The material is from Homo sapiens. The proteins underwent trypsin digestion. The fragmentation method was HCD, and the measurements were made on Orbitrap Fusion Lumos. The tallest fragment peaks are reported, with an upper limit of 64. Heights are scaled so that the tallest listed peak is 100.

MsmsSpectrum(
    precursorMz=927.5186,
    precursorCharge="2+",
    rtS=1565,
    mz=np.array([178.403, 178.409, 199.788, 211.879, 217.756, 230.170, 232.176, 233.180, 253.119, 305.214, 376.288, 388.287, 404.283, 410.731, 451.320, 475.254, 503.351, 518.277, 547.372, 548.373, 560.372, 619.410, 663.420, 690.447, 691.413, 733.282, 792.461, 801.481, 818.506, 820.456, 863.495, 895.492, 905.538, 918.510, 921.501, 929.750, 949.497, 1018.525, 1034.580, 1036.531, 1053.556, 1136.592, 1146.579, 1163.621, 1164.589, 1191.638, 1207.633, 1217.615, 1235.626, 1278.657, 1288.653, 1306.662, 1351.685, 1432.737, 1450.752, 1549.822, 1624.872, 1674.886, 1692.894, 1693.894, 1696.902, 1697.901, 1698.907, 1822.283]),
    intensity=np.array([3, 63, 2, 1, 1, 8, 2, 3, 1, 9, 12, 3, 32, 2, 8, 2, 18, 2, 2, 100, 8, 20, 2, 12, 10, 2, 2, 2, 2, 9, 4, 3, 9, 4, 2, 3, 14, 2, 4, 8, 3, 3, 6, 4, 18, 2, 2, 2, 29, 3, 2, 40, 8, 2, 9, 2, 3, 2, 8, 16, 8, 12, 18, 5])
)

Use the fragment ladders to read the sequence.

The precursor ion at m/z 927.5186 carries charge 2+, so its neutral mass is 1853.023 Da.

Beginning at water plus a proton (19.018), read the y ions from the C-terminus:
y1 451.320: +432.302 = K(+304.21)
y2 548.373: +97.053 = P
y3 619.410: +71.037 = A
y4 690.447: +71.037 = A
y5 818.506: +128.059 = Q
y6 905.538: +87.032 = S
y7 1034.580: +129.042 = E
y8 1163.621: +129.041 = E
y10 1351.685: +188.064 = tentatively G + M, or S + T, order unknown
y11 1450.752: +99.067 = V
Spacing between the final y ion and MH+: 403.28 = V with the terminal +304.21

In the b series, reading runs from the N-terminus and begins at a proton (1.007):
b1 404.283: +403.276 = V with the terminal +304.21
b2 503.351: +99.068 = V
b3 560.372: +57.021 = G
b4 691.413: +131.041 = M
b5 820.456: +129.043 = E
b6 949.497: +129.041 = E
b7 1036.531: +87.034 = S
b8 1164.589: +128.058 = Q
b9 1235.626: +71.037 = A
b10 1306.662: +71.036 = A
Between the last b ion and the whole peptide (MH+ - H2O): 529.36 = tentatively K(+304.21) + P, order unknown

Match = (tmtpro)-VVGMEESQAAPK(tmtpro), mass (calc.) = 1853.021 Da.

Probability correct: 99%
Peak assignments: 305.214 [cleaved tag] | 376.288 [a1] | 404.283 [b1] | 451.320 [y1] | 503.351 [b2] | 548.373 [y2] | 560.372 [b3] | 619.410 [y3] | 663.420 [a4] | 690.447 [y4] | 691.413 [b4] | 792.461 [a5] | 801.481 [y5-17] | 818.506 [y5] | 820.456 [b5] | 905.538 [y6] | 918.510 [precursor-18^2] | 921.501 [a6] | 949.497 [b6] | 1018.525 [b7-18] | 1034.580 [y7] | 1036.531 [b7] | 1136.592 [a8] | 1146.579 [b8-18] | 1163.621 [y8] | 1164.589 [b8] | 1207.633 [a9] | 1217.615 [b9-18] | 1235.626 [b9] | 1288.653 [b10-18] | 1306.662 [b10] | 1351.685 [y10] | 1432.737 [y11-18] | 1450.752 [y11]